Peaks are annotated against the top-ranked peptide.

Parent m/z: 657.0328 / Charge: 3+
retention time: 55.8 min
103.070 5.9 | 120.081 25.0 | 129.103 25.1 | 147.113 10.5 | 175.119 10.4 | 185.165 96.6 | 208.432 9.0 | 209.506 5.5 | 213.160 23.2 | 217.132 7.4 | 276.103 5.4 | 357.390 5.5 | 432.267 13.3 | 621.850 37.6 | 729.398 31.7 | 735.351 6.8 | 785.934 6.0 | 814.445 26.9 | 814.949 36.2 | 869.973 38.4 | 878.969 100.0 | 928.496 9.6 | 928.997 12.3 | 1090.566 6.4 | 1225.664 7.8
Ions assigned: y1 at 175.119, y3 at 432.267, y10²⁺ at 621.850, y12²⁺ at 729.398, y13²⁺ at 785.934, y14²⁺ at 814.445, y15²⁺ at 878.969, y16²⁺ at 928.496, b2 at 213.160, y10-NH3 at 1225.664, y15-H2O²⁺ at 869.973, a2 at 185.165, y14²⁺ 13C at 814.949, y16²⁺ 13C at 928.997
Suggested sequence: IVEGISQPIWLVSDTRR
Confidence: 99%
Runners-up: nothing close
Elemental formula: C88H145N25O26
Bond coverage: 8 of 16
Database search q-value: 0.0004
Protein match: Phosphomevalonate kinase (PMVK, Q15126)
Position in protein: 95-111
Species: Homo sapiens
Measured neutral mass: 1968.077 Da

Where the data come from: Organism of origin: Homo sapiens. Conditions of this sample: run type: fraction series; material: kidney cortex biopsy, pooled; fraction: gel slice 20. Protease: trypsin. The data come from Q Exactive HF.